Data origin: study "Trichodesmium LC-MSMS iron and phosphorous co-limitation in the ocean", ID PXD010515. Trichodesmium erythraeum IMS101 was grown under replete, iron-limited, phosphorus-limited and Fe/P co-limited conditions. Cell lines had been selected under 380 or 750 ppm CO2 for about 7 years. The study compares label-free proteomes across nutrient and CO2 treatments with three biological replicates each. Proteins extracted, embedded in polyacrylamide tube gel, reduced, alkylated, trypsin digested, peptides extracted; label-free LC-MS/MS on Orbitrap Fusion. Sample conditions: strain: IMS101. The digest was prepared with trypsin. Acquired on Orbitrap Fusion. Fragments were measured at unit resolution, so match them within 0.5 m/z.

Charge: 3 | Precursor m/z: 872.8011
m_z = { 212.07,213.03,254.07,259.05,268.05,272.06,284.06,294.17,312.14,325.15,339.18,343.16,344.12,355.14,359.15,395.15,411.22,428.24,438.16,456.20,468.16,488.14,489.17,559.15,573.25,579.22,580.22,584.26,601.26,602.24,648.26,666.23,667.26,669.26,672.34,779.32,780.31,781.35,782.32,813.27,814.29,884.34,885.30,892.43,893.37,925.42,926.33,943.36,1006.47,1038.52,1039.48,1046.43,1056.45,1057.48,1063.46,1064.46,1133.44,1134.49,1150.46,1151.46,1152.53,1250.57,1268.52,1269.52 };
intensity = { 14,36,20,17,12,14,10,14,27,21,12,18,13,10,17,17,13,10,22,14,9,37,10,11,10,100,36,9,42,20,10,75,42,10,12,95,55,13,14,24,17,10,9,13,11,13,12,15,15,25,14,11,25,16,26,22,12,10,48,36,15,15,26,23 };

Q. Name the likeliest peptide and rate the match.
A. LGTIAPNFELPDVVSGNIISPSTFK
Posterior probability: 0.95
Could also be: n/a

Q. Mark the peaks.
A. 579.22 is y5, 779.32 is y7, 666.23 is y6, 780.31 is y7 M+1, 1150.46 is y11, 1151.46 is y11 M+1, 580.22 is y5 M+1, 1268.52 is b12, 1063.46 is y10, 1056.45 is b10, 1038.52 is b10-H2O, 1269.52 is b12 M+1, 1064.46 is y10 M+1, 438.16 is b5-H2O, 254.07 is b3-H2O, 395.15 is y3, 1057.48 is b10 M+1, 1006.47 is y9, 943.36 is b9, 1250.57 is b12-H2O, 456.20 is b5, 294.17 is y2, 272.06 is b3, 892.43 is y8, 925.42 is b9-H2O, 1133.44 is y11-NH3, 1046.43 is y10-NH3, 1134.49 is y11-NH3 M+1, 648.26 is y6-H2O

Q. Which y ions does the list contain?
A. y2, y3, y5, y6, y7, y8, y9, y10 and y11.